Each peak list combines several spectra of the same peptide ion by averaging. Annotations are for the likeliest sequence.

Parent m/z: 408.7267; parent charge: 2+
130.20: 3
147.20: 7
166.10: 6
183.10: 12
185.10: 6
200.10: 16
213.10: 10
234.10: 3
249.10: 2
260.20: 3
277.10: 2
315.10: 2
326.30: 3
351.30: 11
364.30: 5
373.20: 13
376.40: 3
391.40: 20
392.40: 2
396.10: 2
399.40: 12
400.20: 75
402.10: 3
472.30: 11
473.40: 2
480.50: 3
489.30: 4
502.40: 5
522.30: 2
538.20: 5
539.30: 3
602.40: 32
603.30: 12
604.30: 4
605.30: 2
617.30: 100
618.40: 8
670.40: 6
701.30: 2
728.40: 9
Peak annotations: 147.20: y1; 260.20: y2; 502.40: y4; 617.30: y5; 200.10: b2; 315.10: b3; 670.40: b6; 130.20: y1-NH3; 728.40: y6-NH3; 183.10: b2-NH3; 373.20: y3 or y6++; 400.20: p-H2O++; 618.40: y5 iso1
Peptide candidates:
#1 AQDELLK	99%
Organism: Schizosaccharomyces pombe
Residues the ladder does not order: A1-Q2, E4-L5

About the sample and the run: The sample analysed here came from Schizosaccharomyces pombe. The spectra were recorded with CID fragmentation. The fragment scans are low resolution (about ±0.5 m/z).